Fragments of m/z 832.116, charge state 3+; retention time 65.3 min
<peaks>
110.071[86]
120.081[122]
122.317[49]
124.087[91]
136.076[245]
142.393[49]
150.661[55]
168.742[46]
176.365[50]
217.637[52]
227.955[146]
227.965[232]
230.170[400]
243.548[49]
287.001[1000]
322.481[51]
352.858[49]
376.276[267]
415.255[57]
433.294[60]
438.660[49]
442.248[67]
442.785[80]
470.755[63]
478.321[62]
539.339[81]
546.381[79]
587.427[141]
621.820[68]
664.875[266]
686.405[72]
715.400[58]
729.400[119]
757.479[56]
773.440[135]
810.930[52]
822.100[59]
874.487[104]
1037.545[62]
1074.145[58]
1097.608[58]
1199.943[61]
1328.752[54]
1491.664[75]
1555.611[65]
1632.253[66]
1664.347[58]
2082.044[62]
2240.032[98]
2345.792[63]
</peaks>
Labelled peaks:
whole tag 230.170
y_1 376.276
b_8^2+ 664.875
Imm-Y 136.076
b_1 587.427
y_4 773.440
Imm-F 120.081
b_9^2+ 729.400
y_5 874.487
y_2 539.339
b_4^2+ 442.785
y_3 686.405
y_6 1037.545
b_8 1328.752
b_10^2+ 810.930
Rank 1: [TMT6plex]-K[TMT6plex]PAEVTEDEYTSFYK[TMT6plex]
Est. probability: 99%
Modified residues: a TMT 6/10/11-plex tag on the N-terminus, a TMT 6/10/11-plex tag on K1 and a TMT 6/10/11-plex tag on K15 | Theoretical neutral mass: 2493.3248 Da | Share of listed intensity explained: 40% | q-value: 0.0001 | Protein match: Heat shock protein 83 (Gp93, Q9VAY2) | Protein's organism: Drosophila melanogaster

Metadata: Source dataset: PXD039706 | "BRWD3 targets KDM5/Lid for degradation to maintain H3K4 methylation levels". Sample from Drosophila melanogaster. Sample details: material: embryos; time: 18-24 h after egg laying; extract: anti-HA immunoprecipitation; mixed conditions: BRWD3-HA IP and Oregon-R control IP, 3 replicates each. The protease here was trypsin. MS/MS on Orbitrap Fusion, fragmentation by HCD.